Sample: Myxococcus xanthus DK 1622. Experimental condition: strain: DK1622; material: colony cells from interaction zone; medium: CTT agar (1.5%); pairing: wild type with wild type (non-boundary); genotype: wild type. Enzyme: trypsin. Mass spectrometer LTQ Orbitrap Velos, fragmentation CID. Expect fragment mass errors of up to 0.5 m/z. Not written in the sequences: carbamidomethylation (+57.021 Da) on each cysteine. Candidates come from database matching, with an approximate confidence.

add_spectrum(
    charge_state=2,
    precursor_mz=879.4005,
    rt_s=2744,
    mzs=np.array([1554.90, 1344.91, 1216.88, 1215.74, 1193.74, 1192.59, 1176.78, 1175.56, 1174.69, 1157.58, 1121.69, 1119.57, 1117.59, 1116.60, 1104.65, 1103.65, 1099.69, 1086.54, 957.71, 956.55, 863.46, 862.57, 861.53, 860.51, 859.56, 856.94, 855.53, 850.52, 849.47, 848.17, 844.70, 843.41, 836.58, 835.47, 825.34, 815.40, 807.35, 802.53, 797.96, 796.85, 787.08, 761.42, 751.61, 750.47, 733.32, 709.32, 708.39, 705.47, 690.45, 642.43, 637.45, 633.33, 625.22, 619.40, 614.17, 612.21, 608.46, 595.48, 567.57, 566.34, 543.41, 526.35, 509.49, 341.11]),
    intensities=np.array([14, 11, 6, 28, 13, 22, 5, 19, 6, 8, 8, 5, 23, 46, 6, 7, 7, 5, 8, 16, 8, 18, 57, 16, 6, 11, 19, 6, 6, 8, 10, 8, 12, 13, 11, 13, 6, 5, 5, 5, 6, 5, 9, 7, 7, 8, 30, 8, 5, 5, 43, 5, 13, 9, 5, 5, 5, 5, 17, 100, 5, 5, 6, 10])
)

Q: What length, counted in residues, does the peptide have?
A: The peptide has 17 residues.

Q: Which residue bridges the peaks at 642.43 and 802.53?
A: It works out to 160.10, which fits cysteine (C) with carbamidomethylation (residue mass 160.03).

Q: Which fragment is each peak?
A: 341.11: y3+; 526.35: b6-NH3+; 543.41: b6+; 566.34: y5+; 608.46: y11++; 619.40: y6-H2O+; 625.22: b7-NH3+; 637.45: y6+; 642.43: b7+; 690.45: y7-H2O+; 708.39: y7+; 709.32: y7+ iso1; 787.08: y14++; 802.53: b8+; 815.40: y15++; 855.53: y8+; 956.55: y9+; 957.71: y9+ iso1; 1099.69: y10-NH3+; 1103.65: b11-H2O+; 1116.60: y10+; 1117.59: y10+ iso1; 1121.69: b11+; 1174.69: b12-H2O+; 1175.56: b12-NH3+; 1192.59: b12+; 1193.74: b12+ iso1; 1215.74: y11+; 1216.88: y11+ iso1; 1344.91: y12+; 1554.90: b15+ or y14-H2O+

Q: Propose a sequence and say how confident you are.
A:
1) AGGNNEVCTFAAPQHGK 99%

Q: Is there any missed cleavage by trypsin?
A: The peptide contains none.

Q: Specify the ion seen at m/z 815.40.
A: Assignment for m/z 815.40: y15++, i.e. the last 15 residues (GNNEVCTFAAPQHGK), charge 2+.

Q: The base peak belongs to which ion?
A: The signal at m/z 566.34 is annotated y5+: the last 5 residues (PQHGK), charge 1+.